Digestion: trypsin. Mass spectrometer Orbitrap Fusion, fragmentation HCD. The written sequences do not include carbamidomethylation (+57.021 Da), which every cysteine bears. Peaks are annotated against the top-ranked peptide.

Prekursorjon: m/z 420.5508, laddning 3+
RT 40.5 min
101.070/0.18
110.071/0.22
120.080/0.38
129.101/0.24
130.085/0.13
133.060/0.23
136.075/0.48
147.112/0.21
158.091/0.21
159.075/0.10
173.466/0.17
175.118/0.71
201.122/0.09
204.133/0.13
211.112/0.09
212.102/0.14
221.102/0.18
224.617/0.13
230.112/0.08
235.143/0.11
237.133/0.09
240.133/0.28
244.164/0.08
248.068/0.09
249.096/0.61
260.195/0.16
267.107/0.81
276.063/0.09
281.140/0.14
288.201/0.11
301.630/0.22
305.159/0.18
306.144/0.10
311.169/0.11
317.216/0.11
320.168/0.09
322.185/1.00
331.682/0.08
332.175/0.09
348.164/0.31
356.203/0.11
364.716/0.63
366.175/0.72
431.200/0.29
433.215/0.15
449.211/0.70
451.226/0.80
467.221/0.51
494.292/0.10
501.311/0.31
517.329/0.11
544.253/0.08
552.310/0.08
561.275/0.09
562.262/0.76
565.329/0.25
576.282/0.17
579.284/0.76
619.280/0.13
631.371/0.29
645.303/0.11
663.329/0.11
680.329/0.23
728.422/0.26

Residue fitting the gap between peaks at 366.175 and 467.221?
That is a gap of 101.046, so it matches threonine (T) (residue mass 101.048).

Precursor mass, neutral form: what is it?
1258.631 Da. Working: subtract the proton mass 1.00728 from the m/z, then multiply by 3.

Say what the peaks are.
175.118 is y1, 322.185 is y2, 451.226 is y3, 579.284 is y4, 680.329 is y5, 267.107 is b2, 366.175 is b3, 467.221 is b4, 158.091 is y1-NH3, 305.159 is y2-NH3, 433.215 is y3-H2O, 561.275 is y4-H2O, 562.262 is y4-NH3, 281.140 is y4-H2O++, 249.096 is b2-H2O, 348.164 is b3-H2O, 449.211 is b4-H2O, 332.175 is b6-H2O++, 201.122 is internal VT, 212.102 is internal TQ-H2O, 230.112 is internal TQ, 237.133 is internal HV, 101.070 is imm. Q, 110.071 is imm. H, 120.080 is imm. F

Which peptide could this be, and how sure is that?
EHVTLTQEFR (near certain, 99%)

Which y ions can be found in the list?
y1, y2, y3, y4 and y5.

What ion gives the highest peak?
m/z 322.185: y2, the last 2 residues (FR), charge 1+.

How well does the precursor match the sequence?
m/z calculated: 420.5508. Resulting error: 0.0 ppm.

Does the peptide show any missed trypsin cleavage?
No missed cleavages.